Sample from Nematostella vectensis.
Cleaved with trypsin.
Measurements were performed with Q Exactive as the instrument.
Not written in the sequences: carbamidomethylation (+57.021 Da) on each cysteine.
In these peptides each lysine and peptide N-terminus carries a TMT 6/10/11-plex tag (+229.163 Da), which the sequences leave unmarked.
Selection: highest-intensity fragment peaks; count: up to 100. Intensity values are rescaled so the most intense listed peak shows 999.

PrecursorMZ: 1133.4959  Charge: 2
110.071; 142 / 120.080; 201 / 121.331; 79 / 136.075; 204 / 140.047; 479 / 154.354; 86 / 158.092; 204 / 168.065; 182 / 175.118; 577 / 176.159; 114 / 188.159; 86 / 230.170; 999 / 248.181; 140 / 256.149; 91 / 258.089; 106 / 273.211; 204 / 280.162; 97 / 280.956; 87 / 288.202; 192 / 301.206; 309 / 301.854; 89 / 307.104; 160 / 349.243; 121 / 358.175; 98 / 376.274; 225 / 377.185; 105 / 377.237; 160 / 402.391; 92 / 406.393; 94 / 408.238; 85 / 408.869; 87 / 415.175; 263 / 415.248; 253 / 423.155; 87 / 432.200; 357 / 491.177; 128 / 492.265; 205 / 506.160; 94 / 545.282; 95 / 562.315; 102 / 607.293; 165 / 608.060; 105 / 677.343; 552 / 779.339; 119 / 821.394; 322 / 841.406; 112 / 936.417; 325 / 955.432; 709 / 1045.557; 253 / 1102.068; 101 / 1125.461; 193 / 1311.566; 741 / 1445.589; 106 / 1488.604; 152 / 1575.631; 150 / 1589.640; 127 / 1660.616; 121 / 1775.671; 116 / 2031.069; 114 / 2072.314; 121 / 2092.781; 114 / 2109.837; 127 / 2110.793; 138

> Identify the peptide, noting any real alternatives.
ANFDYDPYDDEFIPCR (90%)

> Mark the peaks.
175.12  y1
432.20  y3
545.28  y4
821.39  y6
936.42  y7
1311.57  y10
1589.64  y12
301.21  b1
415.25  b2
562.32  b3
677.34  b4
955.43  b6
1445.59  b10
158.09  y1-17
415.18  y3-17
273.21  a1
258.09  internal-PC
491.18  internal-DYDP
120.08  F immonium
136.08  Y immonium
230.17  intact tag

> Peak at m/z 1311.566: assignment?
It is y10 at m/z 1311.566: the last 10 residues (PYDDEFIPCR), charge 1+.

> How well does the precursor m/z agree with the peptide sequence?
The m/z should be 1133.5016 in theory, so the error is -5.1 ppm.